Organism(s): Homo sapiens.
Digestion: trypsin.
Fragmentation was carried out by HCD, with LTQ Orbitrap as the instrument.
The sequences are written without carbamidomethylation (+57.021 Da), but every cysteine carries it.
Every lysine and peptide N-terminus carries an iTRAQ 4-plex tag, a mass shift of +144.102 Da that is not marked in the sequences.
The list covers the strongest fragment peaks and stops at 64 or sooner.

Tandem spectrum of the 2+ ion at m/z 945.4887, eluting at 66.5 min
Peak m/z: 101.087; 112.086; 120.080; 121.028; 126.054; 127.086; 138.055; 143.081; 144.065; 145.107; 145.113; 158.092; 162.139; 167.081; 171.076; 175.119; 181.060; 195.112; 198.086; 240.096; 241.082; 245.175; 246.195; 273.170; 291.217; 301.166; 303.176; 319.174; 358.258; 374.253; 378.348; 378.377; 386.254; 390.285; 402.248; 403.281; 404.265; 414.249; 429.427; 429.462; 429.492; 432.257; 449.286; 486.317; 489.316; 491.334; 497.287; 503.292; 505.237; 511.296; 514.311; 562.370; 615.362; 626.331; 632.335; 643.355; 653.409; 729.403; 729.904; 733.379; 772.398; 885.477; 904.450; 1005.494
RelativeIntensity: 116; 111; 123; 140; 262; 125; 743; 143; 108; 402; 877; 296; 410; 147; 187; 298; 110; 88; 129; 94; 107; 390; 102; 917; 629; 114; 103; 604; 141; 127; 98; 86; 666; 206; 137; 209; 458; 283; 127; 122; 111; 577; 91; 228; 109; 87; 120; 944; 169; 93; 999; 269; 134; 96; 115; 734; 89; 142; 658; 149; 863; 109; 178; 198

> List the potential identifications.
QIQEEITGNTEALSGR - high, 99%

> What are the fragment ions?
imm R-NH3 112.09 | y1-NH3 158.09 | y1 175.12 | a1 245.18 | b1 273.17 | y3-H2O 301.17 | y3 319.17 | a2 358.26 | b2 386.25 | y4-H2O 414.25 | y4 432.26 | a3 486.32 | b3-NH3 497.29 | y5 503.29 | b3 514.31 | a4 615.36 | b4-NH3 626.33 | y6 632.34 | b4 643.36 | y7 733.38 | b5 772.40 | b6 885.48 | y9 904.45 | y10 1005.49

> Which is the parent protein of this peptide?
Alpha-parvin (PARVA, Q9NVD7), residues 229 to 244.

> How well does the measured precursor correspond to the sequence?
Taking 945.4879 as the calculated m/z, the error equals +0.9 ppm.

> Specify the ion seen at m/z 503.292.
That peak, m/z 503.292, is y5: the last 5 residues (ALSGR), charge 1+.

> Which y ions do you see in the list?
y1, y3, y4, y5, y6, y7, y9 and y10.